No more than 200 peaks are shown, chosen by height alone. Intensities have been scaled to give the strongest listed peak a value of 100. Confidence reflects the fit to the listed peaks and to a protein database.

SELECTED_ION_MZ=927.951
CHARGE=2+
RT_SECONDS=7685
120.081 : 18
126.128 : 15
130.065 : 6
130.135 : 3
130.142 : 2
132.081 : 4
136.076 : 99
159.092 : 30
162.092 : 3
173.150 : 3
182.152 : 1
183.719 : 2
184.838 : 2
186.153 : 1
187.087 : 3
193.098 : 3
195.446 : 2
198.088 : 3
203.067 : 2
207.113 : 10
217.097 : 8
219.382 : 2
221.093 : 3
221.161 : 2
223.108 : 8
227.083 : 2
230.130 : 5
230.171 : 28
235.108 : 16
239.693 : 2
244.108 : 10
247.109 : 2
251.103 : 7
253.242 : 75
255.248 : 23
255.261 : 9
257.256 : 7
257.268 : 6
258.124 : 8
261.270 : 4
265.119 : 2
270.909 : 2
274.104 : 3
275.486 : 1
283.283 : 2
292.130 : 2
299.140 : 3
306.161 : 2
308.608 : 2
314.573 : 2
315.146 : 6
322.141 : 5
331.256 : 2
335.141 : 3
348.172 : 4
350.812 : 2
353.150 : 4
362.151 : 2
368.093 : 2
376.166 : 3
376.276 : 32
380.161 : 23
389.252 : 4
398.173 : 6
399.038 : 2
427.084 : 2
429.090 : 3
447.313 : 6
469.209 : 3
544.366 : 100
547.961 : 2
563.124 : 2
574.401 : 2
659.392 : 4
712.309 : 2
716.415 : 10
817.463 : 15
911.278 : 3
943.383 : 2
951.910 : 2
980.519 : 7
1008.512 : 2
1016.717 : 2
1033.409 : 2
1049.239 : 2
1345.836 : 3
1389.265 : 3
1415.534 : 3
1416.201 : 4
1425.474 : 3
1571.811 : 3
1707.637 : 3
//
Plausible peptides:
1. FSYAWGYYTGDPAK[TMT6plex], 99%
Calculated monoisotopic mass: 1853.8827 Da; Share of listed intensity explained: 66%; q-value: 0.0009; Organism: Cyprinodon variegatus; Neutral mass: 1853.887 Da; Order not shown by the fragments: F1-S2, W5-G6
Ions assigned: 120.081 imm. F | 126.128 tag reporter | 130.135 tag reporter | 130.142 tag reporter | 136.076 imm. Y | 159.092 imm. W | 193.098 internal-GY-CO | 207.113 a2 | 217.097 b2-H2O | 221.093 internal-GY | 223.108 internal-SY-CO | 230.130 internal-AW-CO | 230.171 intact tag | 235.108 b2 | 244.108 internal-WG | 247.109 internal-YT-H2O | 251.103 internal-SY | 258.124 internal-AW | 265.119 internal-YT | 274.104 internal-TGD | 315.146 internal-AWG | 322.141 internal-SYA | 376.276 y1 | 380.161 b3-H2O | 398.173 b3 | 447.313 y2 | 469.209 b4 | 544.366 y3 | 659.392 y4 | 712.309 b6 | 716.415 y5 | 817.463 y6 | 980.519 y7

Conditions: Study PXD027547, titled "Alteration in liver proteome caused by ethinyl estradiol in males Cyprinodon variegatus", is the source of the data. The analysed material came from Cyprinodon variegatus. Recorded for this sample: run type: fraction series; material: liver; sex: male; TMT mix: 5 ethinyl estradiol 100 ng/L pools and 5 solvent control (DMSO) pools; time: 7 days exposure. Digest: trypsin. Recorded on LTQ Orbitrap Elite.